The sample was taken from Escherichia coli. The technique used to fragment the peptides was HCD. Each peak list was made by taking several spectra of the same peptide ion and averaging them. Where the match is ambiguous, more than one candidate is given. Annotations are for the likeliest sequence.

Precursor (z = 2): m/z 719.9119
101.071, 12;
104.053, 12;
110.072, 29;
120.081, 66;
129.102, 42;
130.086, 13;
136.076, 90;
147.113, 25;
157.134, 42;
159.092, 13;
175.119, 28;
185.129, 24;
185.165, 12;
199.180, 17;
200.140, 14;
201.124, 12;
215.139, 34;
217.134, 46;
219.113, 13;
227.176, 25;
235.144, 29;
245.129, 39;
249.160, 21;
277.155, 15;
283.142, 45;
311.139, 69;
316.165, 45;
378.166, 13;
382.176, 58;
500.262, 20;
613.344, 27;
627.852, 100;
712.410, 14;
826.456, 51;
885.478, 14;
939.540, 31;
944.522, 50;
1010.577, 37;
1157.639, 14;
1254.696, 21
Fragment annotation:
* 175.119 = y1
* 500.262 = y4
* 613.344 = y5
* 712.410 = y6
* 1010.577 = y9
* 1157.639 = y10
* 1254.696 = y11
* 627.852 = y11++
* 185.129 = b2
* 245.129 = y2-NH3
* 157.134 = a2
* 215.139 = int. LT
* 219.113 = int. FA
* 316.165 = int. PFA
* 110.072 = Imm-H
* 120.081 = Imm-F
Hits:
1. ALPFAINVLTHSR - 0.99
Molecular formula: C66H107N19O17
Calculated monoisotopic mass: 1437.8092 Da
Backbone bonds with an ion: 7 of 12
Order not shown by the fragments: A1-L2, A5-N7, T10-S12